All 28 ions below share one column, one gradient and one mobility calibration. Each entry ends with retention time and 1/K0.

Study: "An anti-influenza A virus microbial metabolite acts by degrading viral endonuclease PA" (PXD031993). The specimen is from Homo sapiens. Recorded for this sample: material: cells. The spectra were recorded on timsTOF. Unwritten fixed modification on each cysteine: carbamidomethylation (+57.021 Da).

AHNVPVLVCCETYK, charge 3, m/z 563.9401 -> 1/K0 0.810, RT 31.2 min
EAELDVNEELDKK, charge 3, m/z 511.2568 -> 1/K0 0.793, RT 26.9 min
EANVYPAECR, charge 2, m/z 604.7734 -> 1/K0 0.901, RT 14.3 min
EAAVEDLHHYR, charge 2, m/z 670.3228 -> 1/K0 0.989, RT 12.4 min
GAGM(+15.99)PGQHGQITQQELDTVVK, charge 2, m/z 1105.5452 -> 1/K0 1.216, RT 35.2 min
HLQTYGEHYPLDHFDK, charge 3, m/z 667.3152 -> 1/K0 0.912, RT 27.7 min
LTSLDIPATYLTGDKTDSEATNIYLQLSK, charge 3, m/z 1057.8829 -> 1/K0 1.094, RT 78.4 min
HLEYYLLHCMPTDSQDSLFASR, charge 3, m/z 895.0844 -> 1/K0 1.012, RT 63.3 min
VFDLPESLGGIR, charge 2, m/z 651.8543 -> 1/K0 0.952, RT 67.3 min
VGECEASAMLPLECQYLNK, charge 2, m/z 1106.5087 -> 1/K0 1.240, RT 62.3 min
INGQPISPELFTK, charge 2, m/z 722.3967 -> 1/K0 0.999, RT 54.2 min
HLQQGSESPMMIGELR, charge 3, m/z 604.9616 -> 1/K0 0.915, RT 41.1 min
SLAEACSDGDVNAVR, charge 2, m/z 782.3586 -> 1/K0 1.021, RT 21.6 min
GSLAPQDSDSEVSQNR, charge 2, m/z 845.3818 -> 1/K0 1.048, RT 14.8 min
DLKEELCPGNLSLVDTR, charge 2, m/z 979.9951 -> 1/K0 1.177, RT 58.0 min
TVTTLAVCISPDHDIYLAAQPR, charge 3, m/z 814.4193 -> 1/K0 1.037, RT 62.8 min
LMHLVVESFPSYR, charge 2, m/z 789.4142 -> 1/K0 1.057, RT 55.2 min
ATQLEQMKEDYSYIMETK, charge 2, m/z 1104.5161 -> 1/K0 1.286, RT 57.1 min
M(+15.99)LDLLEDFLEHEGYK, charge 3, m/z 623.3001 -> 1/K0 0.860, RT 81.7 min
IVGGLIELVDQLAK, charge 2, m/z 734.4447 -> 1/K0 1.020, RT 88.5 min
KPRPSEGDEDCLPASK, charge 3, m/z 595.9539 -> 1/K0 0.817, RT 7.9 min
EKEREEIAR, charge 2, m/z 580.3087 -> 1/K0 0.872, RT 6.9 min
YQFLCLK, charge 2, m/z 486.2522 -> 1/K0 0.832, RT 50.1 min
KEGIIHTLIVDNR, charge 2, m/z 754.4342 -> 1/K0 1.033, RT 31.7 min
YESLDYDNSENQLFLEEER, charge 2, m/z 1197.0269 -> 1/K0 1.277, RT 57.0 min
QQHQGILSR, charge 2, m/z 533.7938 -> 1/K0 0.882, RT 9.0 min
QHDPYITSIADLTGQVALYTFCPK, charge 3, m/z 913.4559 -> 1/K0 1.024, RT 83.5 min
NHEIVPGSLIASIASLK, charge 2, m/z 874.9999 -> 1/K0 1.116, RT 75.5 min